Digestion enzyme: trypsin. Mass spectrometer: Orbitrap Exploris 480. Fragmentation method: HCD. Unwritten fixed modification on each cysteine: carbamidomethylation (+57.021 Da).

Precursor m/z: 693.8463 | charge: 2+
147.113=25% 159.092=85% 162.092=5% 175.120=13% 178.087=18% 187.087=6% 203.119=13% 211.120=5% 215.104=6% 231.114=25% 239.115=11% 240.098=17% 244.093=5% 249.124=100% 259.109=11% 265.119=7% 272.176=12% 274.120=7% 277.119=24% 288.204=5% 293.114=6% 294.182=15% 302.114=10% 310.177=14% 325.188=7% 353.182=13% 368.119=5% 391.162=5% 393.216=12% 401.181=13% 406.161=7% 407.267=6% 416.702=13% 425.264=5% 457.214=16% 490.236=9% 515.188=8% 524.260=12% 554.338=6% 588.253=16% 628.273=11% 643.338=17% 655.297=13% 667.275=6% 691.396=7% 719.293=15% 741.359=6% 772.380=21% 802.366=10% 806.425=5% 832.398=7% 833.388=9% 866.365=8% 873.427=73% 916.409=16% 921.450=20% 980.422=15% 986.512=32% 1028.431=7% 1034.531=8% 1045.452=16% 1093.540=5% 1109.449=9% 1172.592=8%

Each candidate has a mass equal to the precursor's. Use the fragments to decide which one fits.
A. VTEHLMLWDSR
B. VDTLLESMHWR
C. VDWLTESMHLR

C = VDWLTESMHLR. b and y ion matches: 1 for A, 3 for B and 10 for C.

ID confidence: 0.99
Marked peaks: 159.09 [immonium W], 175.12 [y1], 215.10 [b2], 288.20 [y2], 401.18 [b3], 425.26 [y3], 643.34 [y5], 772.38 [y6], 873.43 [y7], 986.51 [y8], 1172.59 [y9]